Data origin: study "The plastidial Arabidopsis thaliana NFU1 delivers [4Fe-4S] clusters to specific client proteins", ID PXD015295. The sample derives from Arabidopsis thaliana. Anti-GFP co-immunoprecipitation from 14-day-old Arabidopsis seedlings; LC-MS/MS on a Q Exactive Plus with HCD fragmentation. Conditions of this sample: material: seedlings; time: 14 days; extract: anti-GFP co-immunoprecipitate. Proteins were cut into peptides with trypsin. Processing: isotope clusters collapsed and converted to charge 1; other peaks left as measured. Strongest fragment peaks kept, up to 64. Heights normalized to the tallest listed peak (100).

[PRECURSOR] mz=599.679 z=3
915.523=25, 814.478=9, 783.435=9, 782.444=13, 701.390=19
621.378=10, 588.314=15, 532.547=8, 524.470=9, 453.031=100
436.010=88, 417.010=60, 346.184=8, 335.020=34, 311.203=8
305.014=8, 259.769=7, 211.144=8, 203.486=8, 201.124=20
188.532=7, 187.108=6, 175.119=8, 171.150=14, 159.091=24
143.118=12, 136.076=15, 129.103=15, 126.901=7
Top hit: VVALAAGSNVTLLADQVR, probability 90%
Mods: none
Cleavages seen: 6 of 17
Measured neutral mass: 1796.015 Da
Residues whose order the peaks leave open: V1-N9, A14-V17
Peaks accounted for:
y8+ 915.523
y6+ 701.390
y5+ 588.314
a2+ 171.150
y7+ 814.478
b9+ 783.435
y1+ 175.119